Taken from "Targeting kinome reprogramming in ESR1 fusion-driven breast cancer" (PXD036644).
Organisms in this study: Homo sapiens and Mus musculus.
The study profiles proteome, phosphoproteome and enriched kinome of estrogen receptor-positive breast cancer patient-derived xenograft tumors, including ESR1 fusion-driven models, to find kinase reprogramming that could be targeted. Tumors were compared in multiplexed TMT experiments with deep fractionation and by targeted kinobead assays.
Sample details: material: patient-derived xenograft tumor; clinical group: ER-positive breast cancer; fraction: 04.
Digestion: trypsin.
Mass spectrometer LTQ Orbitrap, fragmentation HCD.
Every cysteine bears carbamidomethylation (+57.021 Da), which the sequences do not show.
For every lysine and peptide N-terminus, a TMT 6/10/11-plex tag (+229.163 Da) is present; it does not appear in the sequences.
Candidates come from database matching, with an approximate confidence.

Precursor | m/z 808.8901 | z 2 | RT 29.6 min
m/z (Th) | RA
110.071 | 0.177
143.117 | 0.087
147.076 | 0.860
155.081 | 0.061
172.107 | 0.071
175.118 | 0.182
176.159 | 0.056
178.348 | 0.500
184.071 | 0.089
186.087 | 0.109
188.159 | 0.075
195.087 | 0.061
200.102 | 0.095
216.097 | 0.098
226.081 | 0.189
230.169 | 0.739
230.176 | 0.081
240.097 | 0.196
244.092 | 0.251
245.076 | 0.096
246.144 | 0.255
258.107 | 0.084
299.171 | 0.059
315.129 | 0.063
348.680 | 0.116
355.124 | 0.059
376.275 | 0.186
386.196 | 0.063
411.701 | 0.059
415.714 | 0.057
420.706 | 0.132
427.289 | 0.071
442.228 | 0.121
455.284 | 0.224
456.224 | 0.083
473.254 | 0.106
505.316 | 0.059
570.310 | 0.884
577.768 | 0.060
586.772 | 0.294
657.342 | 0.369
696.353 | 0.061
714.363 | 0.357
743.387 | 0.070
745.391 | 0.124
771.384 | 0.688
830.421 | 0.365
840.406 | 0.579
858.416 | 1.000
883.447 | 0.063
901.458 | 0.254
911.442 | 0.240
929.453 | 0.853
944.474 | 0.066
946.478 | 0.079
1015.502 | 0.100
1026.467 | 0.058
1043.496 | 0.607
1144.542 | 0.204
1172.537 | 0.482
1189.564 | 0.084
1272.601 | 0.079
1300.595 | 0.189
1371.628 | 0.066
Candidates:
  PQDSGGSANEQAVQ: high
Chemical formula: C62[13C]4H106N19[15N]O27
Bonds covered: 12 of 13
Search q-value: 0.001
Protein's organism: Mus musculus
Precursor neutral mass: 1615.766 Da
Order taken from the database: P1-Q2
Interpreted peaks: y1 (147.076); y2 (246.144); b2 (455.284); b3 (570.310); b4 (657.342); b5 (714.363); b6 (771.384); b7 (858.416); b8 (929.453); b9 (1043.496); b10 (1172.537); b11 (1300.595); b12 (1371.628); y3-H2O (299.171); b5-H2O (696.353); b7-H2O (840.406); b8-H2O (911.442); b9-NH3 (1026.467); a2 (427.289); a6 (743.387); a7 (830.421); a8 (901.458); a9 (1015.502); a10 (1144.542); a11 (1272.601); int(QA-CO) (172.107); int(AN) (186.087); int(QA) (200.102); int(GSA) (216.097); int(EQ-H2O) (240.097); int(QD) (244.092); int(EQ) (258.107); int(ANE) (315.129); cleaved tag (230.169)